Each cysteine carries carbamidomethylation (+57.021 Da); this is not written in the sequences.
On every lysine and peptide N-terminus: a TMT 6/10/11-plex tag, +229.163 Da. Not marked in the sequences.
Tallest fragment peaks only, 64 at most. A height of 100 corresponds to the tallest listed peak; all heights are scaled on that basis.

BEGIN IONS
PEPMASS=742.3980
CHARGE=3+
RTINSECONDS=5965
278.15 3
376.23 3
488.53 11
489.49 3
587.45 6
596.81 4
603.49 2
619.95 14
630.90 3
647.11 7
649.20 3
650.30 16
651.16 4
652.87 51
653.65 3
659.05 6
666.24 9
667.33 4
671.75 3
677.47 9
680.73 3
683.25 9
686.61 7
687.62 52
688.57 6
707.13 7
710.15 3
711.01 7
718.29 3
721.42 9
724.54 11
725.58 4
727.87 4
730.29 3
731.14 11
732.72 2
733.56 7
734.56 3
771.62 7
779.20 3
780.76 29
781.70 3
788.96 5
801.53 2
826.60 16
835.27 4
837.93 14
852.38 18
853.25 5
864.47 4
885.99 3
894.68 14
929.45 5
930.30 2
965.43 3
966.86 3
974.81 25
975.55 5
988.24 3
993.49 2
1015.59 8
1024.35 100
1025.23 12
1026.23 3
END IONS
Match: KGIAFPTSISVNNCVC, 99%
Mods: only the fixed ones
Theoretical neutral mass: 2224.1750 Da
Backbone bonds with an ion: 9 of 15
Protein: Proliferation-associated protein 2G4 (PA2G4, Q9UQ80)
Protein positions: 72-87
Protein's organism: Homo sapiens
Precursor neutral mass: 2224.172 Da
Order taken from the database: K1-F5, P6-S8
Explained peaks:
* 278.15 = y2
* 488.53 = b5++
* 630.90 = b8++
* 666.24 = y5
* 667.33 = y5 iso1
* 687.62 = b9++
* 731.14 = b10++
* 780.76 = b11++
* 837.93 = b12++
* 852.38 = y7
* 853.25 = y7 iso1
* 894.68 = b13++
* 965.43 = y8
* 974.81 = b14++
* 975.55 = b5
* 1024.35 = b15++

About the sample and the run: The origin of the sample is Homo sapiens. Sample details: fraction: 5. Digestion of the proteins employed trypsin. MS instrument: Orbitrap Fusion Lumos | fragmentation: CID. Low-resolution MS/MS; allow 0.5 m/z on fragment masses.